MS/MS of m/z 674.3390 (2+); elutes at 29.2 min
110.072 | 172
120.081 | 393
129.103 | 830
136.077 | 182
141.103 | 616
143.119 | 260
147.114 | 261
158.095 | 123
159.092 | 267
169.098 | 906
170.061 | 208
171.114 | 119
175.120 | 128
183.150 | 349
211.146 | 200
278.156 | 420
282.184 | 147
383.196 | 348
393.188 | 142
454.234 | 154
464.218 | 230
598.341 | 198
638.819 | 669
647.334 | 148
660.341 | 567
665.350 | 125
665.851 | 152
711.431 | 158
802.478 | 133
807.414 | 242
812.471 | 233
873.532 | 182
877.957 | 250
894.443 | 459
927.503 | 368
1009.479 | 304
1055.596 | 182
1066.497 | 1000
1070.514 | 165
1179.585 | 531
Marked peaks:
147.114 → y1
278.156 → y2
393.188 → y3
464.218 → y4
660.341 → y6
807.414 → y7
894.443 → y8
1009.479 → y9
1066.497 → y10
1179.585 → y11
638.819 → y12²⁺
169.098 → b2
282.184 → b3
454.234 → b5
1070.514 → b11
129.103 → y1-H2O
141.103 → a2
143.119 → int LG-CO
171.114 → int LG
183.150 → int PL-CO
211.146 → int PL
383.196 → int PLGN(deam)
120.081 → F immonium
Peptide call: APLGN(deam)SFPVADMK
Assignment confidence: high, 99%
Formula: C60H94N14O19S
Matched intensity: 74%
Bonds covered: 11 of 12
Neutral mass: 1346.663 Da

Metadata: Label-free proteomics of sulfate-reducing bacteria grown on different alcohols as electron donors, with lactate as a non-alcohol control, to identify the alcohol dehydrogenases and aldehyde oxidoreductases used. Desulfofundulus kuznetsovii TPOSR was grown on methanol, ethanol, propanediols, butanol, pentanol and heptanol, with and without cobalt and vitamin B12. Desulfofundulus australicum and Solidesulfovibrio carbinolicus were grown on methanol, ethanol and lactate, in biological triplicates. The sample: material: cells; genotype: wild type; treatment: electron donor: methanol; dose: 20 mM; medium: sulfate basal medium with cobalt and vitamin B12; time: mid-exponential phase. Enzyme used for proteolysis: trypsin. The fragmentation method was HCD, and the measurements were made on Orbitrap Exploris 480.